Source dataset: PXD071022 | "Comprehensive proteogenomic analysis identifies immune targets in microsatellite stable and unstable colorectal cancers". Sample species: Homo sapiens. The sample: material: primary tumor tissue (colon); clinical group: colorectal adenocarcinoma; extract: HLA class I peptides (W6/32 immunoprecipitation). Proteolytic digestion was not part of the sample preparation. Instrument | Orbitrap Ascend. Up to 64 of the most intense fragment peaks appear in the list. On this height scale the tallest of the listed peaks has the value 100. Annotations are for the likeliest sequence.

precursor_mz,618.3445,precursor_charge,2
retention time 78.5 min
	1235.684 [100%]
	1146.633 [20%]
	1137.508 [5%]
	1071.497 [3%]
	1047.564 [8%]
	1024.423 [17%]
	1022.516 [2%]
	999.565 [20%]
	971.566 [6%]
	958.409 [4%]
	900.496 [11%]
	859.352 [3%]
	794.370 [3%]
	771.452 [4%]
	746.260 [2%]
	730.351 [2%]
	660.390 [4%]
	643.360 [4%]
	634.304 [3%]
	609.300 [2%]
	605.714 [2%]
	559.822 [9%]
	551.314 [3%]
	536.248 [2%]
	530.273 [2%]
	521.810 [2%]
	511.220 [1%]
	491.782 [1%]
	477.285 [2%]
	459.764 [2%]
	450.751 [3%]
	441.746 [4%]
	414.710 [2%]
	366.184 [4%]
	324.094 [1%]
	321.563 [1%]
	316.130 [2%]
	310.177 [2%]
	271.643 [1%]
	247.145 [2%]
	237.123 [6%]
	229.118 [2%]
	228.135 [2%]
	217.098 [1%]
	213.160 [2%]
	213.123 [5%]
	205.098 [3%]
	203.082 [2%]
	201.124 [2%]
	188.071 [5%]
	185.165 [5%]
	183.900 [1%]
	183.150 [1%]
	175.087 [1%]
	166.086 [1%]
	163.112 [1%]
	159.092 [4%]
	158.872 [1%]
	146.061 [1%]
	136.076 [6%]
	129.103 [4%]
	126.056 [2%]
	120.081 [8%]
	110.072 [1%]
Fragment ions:
120.081  imm F
237.123  y2
441.746  b7-18^2
450.751  b7^2
530.273  b4
643.360  b5
771.452  b6
900.496  b7
971.566  a8
999.565  b8
1146.633  b9
1235.684  prec
Peptide: FPRELKEVFA, 0.99
Chemical formula: C59H90N14O15
Calculated mass: 1234.6710 Da
Mass error: +2.8 ppm
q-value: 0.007
Order taken from the database: F1-E4